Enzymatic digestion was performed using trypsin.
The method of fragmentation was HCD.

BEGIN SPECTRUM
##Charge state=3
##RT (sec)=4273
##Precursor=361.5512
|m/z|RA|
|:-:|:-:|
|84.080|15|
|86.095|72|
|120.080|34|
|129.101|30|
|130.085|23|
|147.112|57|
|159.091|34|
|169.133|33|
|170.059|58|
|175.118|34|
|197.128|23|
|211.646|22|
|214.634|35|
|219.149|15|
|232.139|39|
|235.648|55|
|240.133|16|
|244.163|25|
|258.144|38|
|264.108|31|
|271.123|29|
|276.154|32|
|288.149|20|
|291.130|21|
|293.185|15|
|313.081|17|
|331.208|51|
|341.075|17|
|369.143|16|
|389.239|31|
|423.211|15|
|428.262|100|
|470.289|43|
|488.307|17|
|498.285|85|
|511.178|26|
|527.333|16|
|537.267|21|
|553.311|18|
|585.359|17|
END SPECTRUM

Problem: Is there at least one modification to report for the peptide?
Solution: None.

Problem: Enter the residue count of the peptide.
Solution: It contains 9 residues.

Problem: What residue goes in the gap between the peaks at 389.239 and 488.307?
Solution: Gap: 99.068 | Match: valine (V) | Residue mass: 99.068

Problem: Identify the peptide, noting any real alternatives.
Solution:
  MRPLPVLEK [secure, 99%]

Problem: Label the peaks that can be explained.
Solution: K-NH3 immonium (84.080), L/I immonium (86.095), y1-H2O+ (129.101), y1-NH3+ (130.085), y1+ (147.112), int. PV-CO (169.133), int. PV (197.128), y2-H2O+ (258.144), b2-NH3+ (271.123), y2+ (276.154), b2+ (288.149), y5++ (293.185), y3+ (389.239), a4+ (470.289), y4+ (488.307), b4+ (498.285), y5+ (585.359)

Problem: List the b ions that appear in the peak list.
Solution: b2 and b4.